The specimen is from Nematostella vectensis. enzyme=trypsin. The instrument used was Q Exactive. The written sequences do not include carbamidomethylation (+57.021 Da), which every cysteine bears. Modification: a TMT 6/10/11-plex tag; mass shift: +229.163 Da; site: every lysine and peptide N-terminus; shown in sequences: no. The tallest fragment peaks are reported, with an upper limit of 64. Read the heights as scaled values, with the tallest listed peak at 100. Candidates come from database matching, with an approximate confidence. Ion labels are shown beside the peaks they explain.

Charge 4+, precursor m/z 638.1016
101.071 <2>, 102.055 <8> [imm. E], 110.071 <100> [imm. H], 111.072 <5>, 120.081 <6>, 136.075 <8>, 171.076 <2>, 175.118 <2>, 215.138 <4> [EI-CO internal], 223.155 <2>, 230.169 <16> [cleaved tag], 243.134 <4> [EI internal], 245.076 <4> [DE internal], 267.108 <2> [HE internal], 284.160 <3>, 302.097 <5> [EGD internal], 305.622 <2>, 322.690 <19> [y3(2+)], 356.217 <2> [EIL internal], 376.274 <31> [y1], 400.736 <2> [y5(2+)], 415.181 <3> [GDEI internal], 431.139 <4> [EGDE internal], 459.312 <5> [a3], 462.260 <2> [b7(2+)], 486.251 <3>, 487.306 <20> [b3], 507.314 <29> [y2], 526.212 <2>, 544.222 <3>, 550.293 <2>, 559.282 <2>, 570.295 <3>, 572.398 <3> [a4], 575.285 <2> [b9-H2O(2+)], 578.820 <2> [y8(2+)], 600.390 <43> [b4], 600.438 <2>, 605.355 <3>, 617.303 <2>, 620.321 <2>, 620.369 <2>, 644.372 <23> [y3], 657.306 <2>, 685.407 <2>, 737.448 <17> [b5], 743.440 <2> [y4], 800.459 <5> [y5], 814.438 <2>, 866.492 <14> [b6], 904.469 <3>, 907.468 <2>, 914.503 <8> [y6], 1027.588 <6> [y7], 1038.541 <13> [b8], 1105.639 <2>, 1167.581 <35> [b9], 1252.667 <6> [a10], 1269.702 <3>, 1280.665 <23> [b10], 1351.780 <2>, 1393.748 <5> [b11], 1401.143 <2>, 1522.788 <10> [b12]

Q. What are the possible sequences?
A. SGLLHEGDEILEINGVHMK, 99%